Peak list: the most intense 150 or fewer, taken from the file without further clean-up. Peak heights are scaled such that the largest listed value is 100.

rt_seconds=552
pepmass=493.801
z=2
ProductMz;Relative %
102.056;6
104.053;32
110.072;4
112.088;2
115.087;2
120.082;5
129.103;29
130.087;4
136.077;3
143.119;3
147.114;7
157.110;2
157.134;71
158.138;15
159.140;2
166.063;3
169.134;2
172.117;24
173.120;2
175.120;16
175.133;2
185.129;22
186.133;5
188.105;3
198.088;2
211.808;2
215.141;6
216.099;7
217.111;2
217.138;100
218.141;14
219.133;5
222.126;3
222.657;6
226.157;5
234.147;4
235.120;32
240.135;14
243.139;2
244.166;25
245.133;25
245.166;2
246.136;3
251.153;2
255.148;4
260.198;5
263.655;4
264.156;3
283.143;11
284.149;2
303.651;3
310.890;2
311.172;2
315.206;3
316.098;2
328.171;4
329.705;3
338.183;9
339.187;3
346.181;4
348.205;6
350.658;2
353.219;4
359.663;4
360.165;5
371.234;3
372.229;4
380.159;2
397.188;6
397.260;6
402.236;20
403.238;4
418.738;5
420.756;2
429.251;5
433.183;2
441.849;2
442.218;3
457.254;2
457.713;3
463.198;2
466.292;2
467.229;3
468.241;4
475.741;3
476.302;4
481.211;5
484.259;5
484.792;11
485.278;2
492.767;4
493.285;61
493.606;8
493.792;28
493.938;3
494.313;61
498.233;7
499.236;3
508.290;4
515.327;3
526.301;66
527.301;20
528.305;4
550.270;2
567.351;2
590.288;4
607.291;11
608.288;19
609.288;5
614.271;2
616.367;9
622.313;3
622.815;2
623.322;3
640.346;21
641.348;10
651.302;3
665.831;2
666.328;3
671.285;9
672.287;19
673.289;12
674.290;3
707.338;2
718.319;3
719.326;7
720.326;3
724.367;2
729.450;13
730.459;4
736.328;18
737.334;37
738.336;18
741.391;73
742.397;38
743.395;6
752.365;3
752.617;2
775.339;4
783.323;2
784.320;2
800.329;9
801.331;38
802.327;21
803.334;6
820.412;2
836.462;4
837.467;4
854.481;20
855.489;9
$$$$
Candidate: EKITIPASK (prob. 90%)
Monoisotopic mass: 985.5808 Da; Matched intensity: 9%; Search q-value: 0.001; Protein match: Bacterial DNA-binding protein (DEACI_0534, A0A8S0X396); Measured neutral mass: 985.587 Da
Assignments:
129.103: y1-H2O
402.236: y4
240.135: b2-H2O
729.450: y7
484.792: p-H2O++
616.367: y6
147.114: y1
102.056: a1
730.459: y7 13C
130.087: y1-NH3
353.219: b3-H2O
403.238: y4 13C
234.147: y2
371.234: b3
515.327: y5
485.278: p-NH3++
567.351: b5-H2O
420.756: y8-NH3++
Probable co-eluting peptide: MLTNPGGAPK, charge 2, m/z 493.26; its peaks: y2 244.166, b2 245.133, y3 315.206, b3 346.181, y4 372.229, y5 429.251, y6 526.301, y7 640.346, y8 741.391, y9 854.481

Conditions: The biological source of the sample is Acididesulfobacillus acetoxydans. Conditions of this sample: strain: DSM 29876; material: cells; medium: anoxic basal medium with glycerol and yeast extract; time: mid-exponential phase; treatment: sulfate as electron acceptor (20 mM sulfate). The digestion used trypsin. How were the spectra acquired? On Orbitrap Exploris 480, using HCD.